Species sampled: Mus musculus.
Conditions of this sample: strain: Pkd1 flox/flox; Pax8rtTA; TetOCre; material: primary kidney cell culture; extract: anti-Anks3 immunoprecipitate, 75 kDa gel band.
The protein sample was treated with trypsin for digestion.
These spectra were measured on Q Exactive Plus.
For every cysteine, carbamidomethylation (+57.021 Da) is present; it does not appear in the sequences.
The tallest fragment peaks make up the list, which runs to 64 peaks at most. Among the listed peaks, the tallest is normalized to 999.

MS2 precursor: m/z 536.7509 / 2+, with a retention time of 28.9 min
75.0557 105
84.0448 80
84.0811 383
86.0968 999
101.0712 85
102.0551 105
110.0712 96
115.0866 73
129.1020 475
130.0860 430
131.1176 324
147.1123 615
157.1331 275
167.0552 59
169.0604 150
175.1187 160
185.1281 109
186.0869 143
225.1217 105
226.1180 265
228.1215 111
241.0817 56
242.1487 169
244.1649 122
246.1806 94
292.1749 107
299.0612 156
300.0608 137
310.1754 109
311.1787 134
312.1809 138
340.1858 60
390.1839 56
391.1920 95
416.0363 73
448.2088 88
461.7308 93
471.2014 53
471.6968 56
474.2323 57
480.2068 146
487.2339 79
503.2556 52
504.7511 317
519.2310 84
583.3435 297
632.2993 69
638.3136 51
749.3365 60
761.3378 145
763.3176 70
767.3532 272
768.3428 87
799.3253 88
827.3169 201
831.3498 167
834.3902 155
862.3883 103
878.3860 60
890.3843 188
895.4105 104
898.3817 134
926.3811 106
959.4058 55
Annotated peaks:
y1 +K: 147.11
y2 +V: 246.18
y7: 831.35
y8 +Q: 959.41
y8++: 480.21
b2 +LQ: 242.15
b7: 827.32
b8 +V: 926.38
y1-H2O: 129.10
y1-NH3: 130.09
y7-CH4SO: 767.35
y8-CH4SO: 895.41
y8-CH4SO++: 448.21
y8-H2O++: 471.20
y8-NH3++: 471.70
b2-NH3: 225.12
b7-CH4SO: 763.32
b8-CH4SO: 862.39
a7: 799.33
precursor-CH4SO++: 504.75
Imm-E-H2O: 84.04
Imm-K-NH3: 84.08
Imm-L/I: 86.10
Imm-Q: 101.07
Imm-E: 102.06
Possible identities: {"LQEM(ox)ESAVK and a sodium ion in place of a proton (+21.982 Da), position not fixed by the fragments": "90%"}
Source protein: Myosin-9 (Myh9, Q8VDD5)
Protein positions: 1794-1802
Precursor neutral mass: 1071.487 Da